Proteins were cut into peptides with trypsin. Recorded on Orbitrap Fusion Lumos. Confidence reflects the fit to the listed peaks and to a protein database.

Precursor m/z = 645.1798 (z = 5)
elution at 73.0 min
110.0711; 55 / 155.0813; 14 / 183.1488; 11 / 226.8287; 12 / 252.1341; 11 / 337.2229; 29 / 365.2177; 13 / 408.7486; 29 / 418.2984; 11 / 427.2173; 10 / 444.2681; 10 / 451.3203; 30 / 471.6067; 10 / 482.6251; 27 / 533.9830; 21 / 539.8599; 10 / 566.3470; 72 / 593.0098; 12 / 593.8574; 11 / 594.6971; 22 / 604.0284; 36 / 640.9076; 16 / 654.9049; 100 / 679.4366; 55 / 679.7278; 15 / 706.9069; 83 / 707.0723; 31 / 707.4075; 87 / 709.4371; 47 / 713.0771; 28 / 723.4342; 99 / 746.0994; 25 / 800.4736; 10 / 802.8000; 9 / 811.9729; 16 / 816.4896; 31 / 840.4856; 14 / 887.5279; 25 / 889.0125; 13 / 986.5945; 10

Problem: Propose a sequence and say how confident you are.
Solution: (tmtpro)-LIDK(tmtpro)TEHPGPLPETVVAHLDK(tmtpro)
How sure: 0.99

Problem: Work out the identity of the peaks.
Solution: Imm-H = 110.0711; PG internal = 155.0813; PGP internal = 252.1341; PGPL internal = 365.2177; y4++ = 408.7486; b1 = 418.2984; PETV internal = 427.2173; y5++ = 444.2681; y1 = 451.3203; y10+++ = 471.6067; b7+++ = 482.6251; b9+++ = 533.9830; b4++ = 539.8599; y2 = 566.3470; y14+++ = 593.0098; y8++ = 593.8574; b11+++ = 604.0284; b6++ = 654.9049; y3 = 679.4366; y10++ = 706.9069; y10++ M+1 = 707.4075; b14+++ = 713.0771; b7++ = 723.4342; b15+++ = 746.0994; b9++ = 800.4736; b17+++ = 802.8000; y12++ = 811.9729; y4 = 816.4896; y13++ = 840.4856; y5 = 887.5279; y14++ = 889.0125; y6 = 986.5945